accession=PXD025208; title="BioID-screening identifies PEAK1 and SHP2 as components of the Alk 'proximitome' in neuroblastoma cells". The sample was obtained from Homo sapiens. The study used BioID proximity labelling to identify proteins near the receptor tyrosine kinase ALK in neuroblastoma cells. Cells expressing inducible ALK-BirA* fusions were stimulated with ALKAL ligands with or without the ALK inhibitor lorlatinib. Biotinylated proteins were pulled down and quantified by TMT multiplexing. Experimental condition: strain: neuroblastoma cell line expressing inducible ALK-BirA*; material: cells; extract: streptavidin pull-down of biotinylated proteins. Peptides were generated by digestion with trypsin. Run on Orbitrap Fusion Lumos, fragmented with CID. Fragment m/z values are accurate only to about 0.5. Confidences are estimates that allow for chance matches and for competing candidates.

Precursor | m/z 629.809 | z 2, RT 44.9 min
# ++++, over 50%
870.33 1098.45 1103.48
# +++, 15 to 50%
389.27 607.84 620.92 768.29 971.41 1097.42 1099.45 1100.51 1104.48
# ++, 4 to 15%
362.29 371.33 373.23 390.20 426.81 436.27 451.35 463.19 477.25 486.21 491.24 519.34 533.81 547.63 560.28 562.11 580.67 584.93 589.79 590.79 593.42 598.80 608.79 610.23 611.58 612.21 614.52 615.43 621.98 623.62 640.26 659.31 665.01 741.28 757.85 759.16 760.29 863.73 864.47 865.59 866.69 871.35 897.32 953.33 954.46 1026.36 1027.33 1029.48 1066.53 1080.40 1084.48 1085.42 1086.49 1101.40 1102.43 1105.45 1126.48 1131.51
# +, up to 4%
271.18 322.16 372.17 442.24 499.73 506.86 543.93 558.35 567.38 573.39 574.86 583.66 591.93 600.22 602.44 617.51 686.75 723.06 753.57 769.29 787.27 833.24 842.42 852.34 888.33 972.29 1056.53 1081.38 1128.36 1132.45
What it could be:
#1 [TMTpro]-GEC[Methylthio]TETLR [99%]
Elemental formula: C44[13C]7H88N12[15N]2O18S2
Calculated mass: 1257.6018 Da
Explained intensity: 28%
Bond coverage: 7 of 7
Source protein: Macoilin (MACO1, Q8N5G2)
Species: Homo sapiens
Stretches of unproven order: none
Marked peaks: 271.18 y(2)-NH3 | 362.29 b(1) | 389.27 y(3) | 390.20 y(3) iso1 | 463.19 a(2) | 491.24 b(2) | 612.21 a(3) | 620.92 prec-H2O++ | 640.26 b(3) | 741.28 b(4) | 768.29 y(6) | 769.29 y(6) iso1 | 852.34 b(5)-H2O | 870.33 b(5) | 871.35 b(5) iso1 | 897.32 y(7) | 953.33 b(6)-H2O | 954.46 b(6)-H2O iso1 | 971.41 b(6) | 972.29 b(6) iso1 | 1066.53 b(7)-H2O | 1084.48 b(7) | 1085.42 b(7) iso1